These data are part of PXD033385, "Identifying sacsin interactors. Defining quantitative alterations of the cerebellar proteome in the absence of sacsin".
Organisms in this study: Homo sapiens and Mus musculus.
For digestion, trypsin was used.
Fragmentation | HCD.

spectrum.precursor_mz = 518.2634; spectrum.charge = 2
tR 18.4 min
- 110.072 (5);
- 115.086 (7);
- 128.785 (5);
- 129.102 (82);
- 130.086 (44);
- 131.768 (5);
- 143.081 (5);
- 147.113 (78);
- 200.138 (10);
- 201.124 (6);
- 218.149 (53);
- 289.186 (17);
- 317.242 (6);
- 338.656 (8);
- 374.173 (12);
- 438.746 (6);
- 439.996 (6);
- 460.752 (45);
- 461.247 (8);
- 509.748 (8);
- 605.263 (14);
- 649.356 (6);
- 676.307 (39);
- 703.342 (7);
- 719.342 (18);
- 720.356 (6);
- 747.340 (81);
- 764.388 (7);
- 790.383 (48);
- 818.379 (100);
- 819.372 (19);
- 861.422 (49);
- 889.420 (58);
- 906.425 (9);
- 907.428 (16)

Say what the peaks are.
- y1, 147.113
- y2, 218.149
- y3, 289.186
- y7, 649.356
- y8, 764.388
- y9^2, 460.752
- b5, 605.263
- b6, 676.307
- b6^2, 338.656
- b7, 747.340
- b7^2, 374.173
- b8, 818.379
- b9, 889.420
- y1-H2O, 129.102
- y1-NH3, 130.086
- y2-H2O, 200.138
- y2-NH3, 201.124
- a7, 719.342
- a8, 790.383
- a9, 861.422
- precursor-NH3^2, 509.748
- int. AA-CO, 115.086
- int. AA, 143.081

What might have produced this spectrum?
* DRDFAAAAAK 99%

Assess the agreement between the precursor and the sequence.
The m/z calculates to 518.2645, so the error is -2.2 ppm.